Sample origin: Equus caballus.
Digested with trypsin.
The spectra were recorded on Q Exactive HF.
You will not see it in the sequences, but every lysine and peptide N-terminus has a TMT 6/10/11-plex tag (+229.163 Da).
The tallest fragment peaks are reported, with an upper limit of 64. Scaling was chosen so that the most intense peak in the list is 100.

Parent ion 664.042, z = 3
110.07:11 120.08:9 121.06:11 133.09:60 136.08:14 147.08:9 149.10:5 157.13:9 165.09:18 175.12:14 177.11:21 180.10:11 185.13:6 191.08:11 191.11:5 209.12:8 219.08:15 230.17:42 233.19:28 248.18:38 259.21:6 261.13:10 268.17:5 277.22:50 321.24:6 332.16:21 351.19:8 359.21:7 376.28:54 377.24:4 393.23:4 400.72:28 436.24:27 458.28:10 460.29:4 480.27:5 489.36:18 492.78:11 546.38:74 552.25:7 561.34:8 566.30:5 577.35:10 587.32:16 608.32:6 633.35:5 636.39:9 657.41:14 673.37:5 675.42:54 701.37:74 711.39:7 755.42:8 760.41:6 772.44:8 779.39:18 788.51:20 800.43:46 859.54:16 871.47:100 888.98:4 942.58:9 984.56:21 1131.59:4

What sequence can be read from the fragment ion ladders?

Charge 3+ and m/z 664.042 put the neutral mass of the precursor at 1989.104 Da.

The y series is read from the C-terminus and starts from water plus a proton (19.018):
y1 376.28: +357.26 = K(+229.16)
y2 489.36: +113.08 = L/I
y3 546.38: +57.02 = G
y4 675.42: +129.04 = E
y5 788.51: +113.09 = L/I
y6 859.54: +71.03 = A
Between the last y ion and the whole peptide (MH+): 1130.57 = a gap, not read here

With a proton (1.007) as the starting point, the b ladder from the N-terminus reads:
b1 359.21: +358.20 = E with the terminal +229.16
b2 458.28: +99.07 = V
b3 587.32: +129.04 = E
b4 701.37: +114.05 = N
b5 800.43: +99.06 = V
b6 871.47: +71.04 = A
b7 984.56: +113.09 = L/I
b8 1131.59: +147.03 = M(+15.99)

EVENVAIM[Oxidation]ALEGLK, calculated mass 1989.122 Da, is the peptide that was matched. The mass differences alone cannot distinguish L from I.

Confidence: 0.99
Matched peaks: int AI-28 = 157.13 | int AI = 185.13 | int M[Oxidation]A-28 = 191.08 | int M[Oxidation]A = 219.08 | whole tag = 230.17 | int IM[Oxidation] = 261.13 | int AIM[Oxidation] = 332.16 | b1 = 359.21 | y1 = 376.28 | b2 = 458.28 | y2 = 489.36 | y3 = 546.38 | b3 = 587.32 | y4-18 = 657.41 | a4 = 673.37 | y4 = 675.42 | b4 = 701.37 | a5 = 772.44 | y5 = 788.51 | b5 = 800.43 | y6 = 859.54 | b6 = 871.47 | y7-64 = 942.58 | b7 = 984.56 | b8 = 1131.59